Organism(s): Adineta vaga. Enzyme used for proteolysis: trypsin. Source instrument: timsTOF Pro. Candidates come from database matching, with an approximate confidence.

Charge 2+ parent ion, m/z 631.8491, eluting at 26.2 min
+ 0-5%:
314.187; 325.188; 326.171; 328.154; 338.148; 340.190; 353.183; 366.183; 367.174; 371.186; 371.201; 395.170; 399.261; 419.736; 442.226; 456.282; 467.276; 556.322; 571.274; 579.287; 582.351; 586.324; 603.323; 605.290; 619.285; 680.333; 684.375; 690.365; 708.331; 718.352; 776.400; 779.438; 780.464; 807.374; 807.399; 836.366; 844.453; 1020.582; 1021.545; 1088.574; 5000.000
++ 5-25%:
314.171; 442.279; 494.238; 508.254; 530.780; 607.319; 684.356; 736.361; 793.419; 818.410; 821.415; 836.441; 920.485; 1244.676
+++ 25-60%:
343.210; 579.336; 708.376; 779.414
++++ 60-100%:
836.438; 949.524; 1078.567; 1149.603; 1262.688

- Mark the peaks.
  343.210 [y3]; 442.279 [y4]; 579.336 [y5]; 708.376 [y6]; 779.414 [y7]; 836.438 [y8]; 949.524 [y9]; 1078.567 [y10]; 1149.603 [y11]; 314.171 [b3]; 684.356 [b7]; 821.415 [b8]; 920.485 [b9]; 1088.574 [b11]; 690.365 [y6-H2O]; 530.780 [y10-H2O++]; 793.419 [a8]; 1262.688 [parent]; 338.148 [int. AEH]; 395.170 [int. GAEH]

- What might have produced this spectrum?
  IAELGAEHVPAR [almost certain]